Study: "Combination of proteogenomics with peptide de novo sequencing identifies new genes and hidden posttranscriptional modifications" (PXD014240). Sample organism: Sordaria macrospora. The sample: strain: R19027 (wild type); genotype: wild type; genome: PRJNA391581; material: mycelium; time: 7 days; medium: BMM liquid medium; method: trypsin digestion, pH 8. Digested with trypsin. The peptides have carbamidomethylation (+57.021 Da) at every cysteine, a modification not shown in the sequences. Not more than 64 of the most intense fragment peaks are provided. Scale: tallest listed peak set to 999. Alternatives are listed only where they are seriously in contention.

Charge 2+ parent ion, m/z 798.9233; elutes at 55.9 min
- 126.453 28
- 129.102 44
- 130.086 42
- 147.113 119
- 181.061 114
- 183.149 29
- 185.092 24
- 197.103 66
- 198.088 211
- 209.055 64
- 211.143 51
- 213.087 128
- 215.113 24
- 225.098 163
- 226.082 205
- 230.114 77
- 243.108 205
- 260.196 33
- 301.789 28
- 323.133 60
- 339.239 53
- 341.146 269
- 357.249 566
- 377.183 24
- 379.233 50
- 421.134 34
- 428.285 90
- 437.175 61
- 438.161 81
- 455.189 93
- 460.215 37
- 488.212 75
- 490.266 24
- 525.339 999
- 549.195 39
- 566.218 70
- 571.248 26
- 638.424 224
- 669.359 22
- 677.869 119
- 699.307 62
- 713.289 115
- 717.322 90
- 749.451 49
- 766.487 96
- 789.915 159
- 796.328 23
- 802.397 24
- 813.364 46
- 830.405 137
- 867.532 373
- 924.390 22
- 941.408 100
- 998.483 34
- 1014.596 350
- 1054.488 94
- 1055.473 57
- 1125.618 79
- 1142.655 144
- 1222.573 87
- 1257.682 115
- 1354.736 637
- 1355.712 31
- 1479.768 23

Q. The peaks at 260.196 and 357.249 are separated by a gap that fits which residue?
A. Spacing 97.053 -> proline (P), residue mass 97.053.

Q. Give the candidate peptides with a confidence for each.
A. QNPDQFTQIPAPLK
Match confidence: 0.99
Lower-ranked matches: none close

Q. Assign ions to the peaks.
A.
- y1-H2O, 129.10
- y1-NH3, 130.09
- y1, 147.11
- internal IP-CO, 183.15
- internal PD-CO, 185.09
- internal IP, 211.14
- internal PD, 213.09
- a2, 215.11
- b2-H2O, 225.10
- b2-NH3, 226.08
- internal TQ, 230.11
- b2, 243.11
- y2, 260.20
- b3-NH3, 323.13
- y3-H2O, 339.24
- internal PDQ, 341.15
- y3, 357.25
- internal QFT, 377.18
- internal IPAP, 379.23
- y4, 428.29
- b4-H2O, 437.18
- b4-NH3, 438.16
- b4, 455.19
- internal PDQF, 488.21
- internal FTQI, 490.27
- y5, 525.34
- b5-NH3, 566.22
- y6, 638.42
- y12-NH3++, 669.36
- y12++, 677.87
- b6-NH3, 713.29
- internal PDQFTQ, 717.32
- y7-NH3, 749.45
- y7, 766.49
- p-H2O++, 789.92
- y8, 867.53
- b8-H2O, 941.41
- y9, 1014.60
- b9-H2O, 1054.49
- b9-NH3, 1055.47
- y10, 1142.66
- b11-H2O, 1222.57
- y11, 1257.68
- y12, 1354.74